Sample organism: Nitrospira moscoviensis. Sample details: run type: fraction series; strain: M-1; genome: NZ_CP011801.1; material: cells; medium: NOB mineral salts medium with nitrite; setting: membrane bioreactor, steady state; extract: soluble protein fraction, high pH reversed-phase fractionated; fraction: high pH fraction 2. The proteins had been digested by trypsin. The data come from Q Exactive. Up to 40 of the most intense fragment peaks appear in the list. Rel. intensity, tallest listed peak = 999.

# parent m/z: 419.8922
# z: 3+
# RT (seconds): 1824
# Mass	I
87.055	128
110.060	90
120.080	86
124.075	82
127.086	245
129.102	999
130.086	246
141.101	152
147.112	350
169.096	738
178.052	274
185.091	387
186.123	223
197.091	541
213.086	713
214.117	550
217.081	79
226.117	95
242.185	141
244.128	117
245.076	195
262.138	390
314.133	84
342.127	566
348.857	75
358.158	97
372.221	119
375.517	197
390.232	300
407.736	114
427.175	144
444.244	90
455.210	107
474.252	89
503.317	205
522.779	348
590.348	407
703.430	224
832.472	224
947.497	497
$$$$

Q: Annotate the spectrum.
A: 147.112 is y1 +K; 262.138 is y2 +D; 390.232 is y3 +K; 503.317 is y4 +L; 590.348 is y5 +S; 703.430 is y6 +L; 832.472 is y7 +E; 947.497 is y8 +D; 474.252 is y8++; 522.779 is y9++ +P; 348.857 is y9+++; 214.117 is b2 +VN; 129.102 is y1-H2O; 130.086 is y1-NH3; 244.128 is y2-H2O; 372.221 is y3-H2O; 407.736 is y7-H2O++; 197.091 is b2-NH3; 186.123 is a2; 185.091 is int. PD-CO; 213.086 is int. PD; 217.081 is int. DE-CO; 242.185 is int. LK; 245.076 is int. DE; 342.127 is int. PDE; 358.158 is int. DEL; 444.244 is int. SLKD; 455.210 is int. PDEL; 87.055 is imm(N)

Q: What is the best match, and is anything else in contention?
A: VNPDELSLKDK [99%]